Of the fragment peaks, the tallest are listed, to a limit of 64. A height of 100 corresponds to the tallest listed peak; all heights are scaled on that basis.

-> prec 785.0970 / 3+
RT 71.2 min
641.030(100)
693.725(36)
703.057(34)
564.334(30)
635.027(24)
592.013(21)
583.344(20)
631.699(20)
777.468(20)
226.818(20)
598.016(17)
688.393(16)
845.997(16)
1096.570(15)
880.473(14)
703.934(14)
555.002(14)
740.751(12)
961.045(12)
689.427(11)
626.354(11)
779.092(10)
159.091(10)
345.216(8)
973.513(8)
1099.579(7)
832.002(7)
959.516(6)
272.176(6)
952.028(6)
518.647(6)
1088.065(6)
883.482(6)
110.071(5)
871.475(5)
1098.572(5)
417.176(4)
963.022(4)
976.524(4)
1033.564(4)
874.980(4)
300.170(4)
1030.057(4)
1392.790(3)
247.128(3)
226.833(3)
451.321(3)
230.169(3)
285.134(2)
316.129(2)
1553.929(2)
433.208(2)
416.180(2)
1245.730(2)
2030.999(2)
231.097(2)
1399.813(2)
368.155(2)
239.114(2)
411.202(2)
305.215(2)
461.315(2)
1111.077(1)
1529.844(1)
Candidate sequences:
1) [TMTpro]-RIDK[TMTpro]EGVFHTEWLD [0.99]
Modified residues: a TMTpro tag on the N-terminus and a TMTpro tag on K4
Elemental formula: C95[13C]14H167N23[15N]4O30
Monoisotopic mass: 2352.2723 Da
Precursor mass error: -1.3 ppm
Share of listed intensity explained: 18%
Backbone bonds with an ion: 7 of 13
Residues whose order the peaks leave open: I2-D3, K4-V7, T10-E11, L13-D14
Explained peaks:
ion	m/z
imm(H)	110.071
imm(W)	159.091
y2	247.128
tag ion	305.215
b3++	345.216
y3	433.208
b1	461.315
b3	689.427
b7++	703.934
b8++	777.468
precursor-H2O+++	779.092
b9++	845.997
b11++	961.045
b8	1553.929

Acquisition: Digestion enzyme: trypsin. Data were collected on Orbitrap Fusion Lumos.